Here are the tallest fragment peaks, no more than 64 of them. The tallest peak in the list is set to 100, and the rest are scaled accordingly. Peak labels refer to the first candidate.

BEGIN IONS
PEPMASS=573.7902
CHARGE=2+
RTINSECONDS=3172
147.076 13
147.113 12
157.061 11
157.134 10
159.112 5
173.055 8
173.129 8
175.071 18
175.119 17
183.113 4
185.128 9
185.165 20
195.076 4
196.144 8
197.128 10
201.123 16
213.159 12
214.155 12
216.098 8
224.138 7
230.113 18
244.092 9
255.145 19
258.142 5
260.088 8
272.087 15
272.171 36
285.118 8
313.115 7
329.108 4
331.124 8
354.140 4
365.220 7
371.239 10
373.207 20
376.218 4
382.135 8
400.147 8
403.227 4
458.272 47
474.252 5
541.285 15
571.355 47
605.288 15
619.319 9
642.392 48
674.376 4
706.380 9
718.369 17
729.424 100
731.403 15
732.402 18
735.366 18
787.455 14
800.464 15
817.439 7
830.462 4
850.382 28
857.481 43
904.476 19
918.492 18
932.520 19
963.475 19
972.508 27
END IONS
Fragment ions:
175.12,y1 +R
272.17,y2 +P
371.24,y3 +V
458.27,y4 +S
571.36,y5 +L
642.39,y6 +A
729.42,y7 +S
365.22,y7(2+)
800.46,y8 +A
857.48,y9 +G
972.51,y10 +D
175.07,b2 +SS
255.15,y2-NH3
157.06,b2-H2O
272.09,b3-H2O
329.11,b4-H2O
400.15,b5-H2O
147.08,a2
157.13,AL-CO internal
173.06,DG internal
173.13,LS-CO internal
183.11,LS-H2O internal
185.13,AL internal
197.13,VP internal
201.12,LS internal
216.10,GAS internal
230.11,ASA internal
244.09,DGA internal
260.09,SDG internal
331.12,SDGA internal
Putative peptide: SSDGASALSVPR
Match probability: 99%
Modified residues: none | Calculated mass: 1145.5677 Da | Cleavages seen: 10 of 11 | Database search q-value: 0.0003 | Species: Rattus norvegicus | Residues whose order the peaks leave open: none

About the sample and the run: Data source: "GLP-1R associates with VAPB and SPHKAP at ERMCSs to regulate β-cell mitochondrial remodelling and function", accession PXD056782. Taxonomy: Rattus norvegicus. Sample details: material: beta cell line (insulinoma cells); extract: anti-FLAG co-immunoprecipitate, on-bead tryptic digest. Enzymatic digestion was performed using trypsin. The fragmentation method was HCD, and the measurements were made on Q Exactive.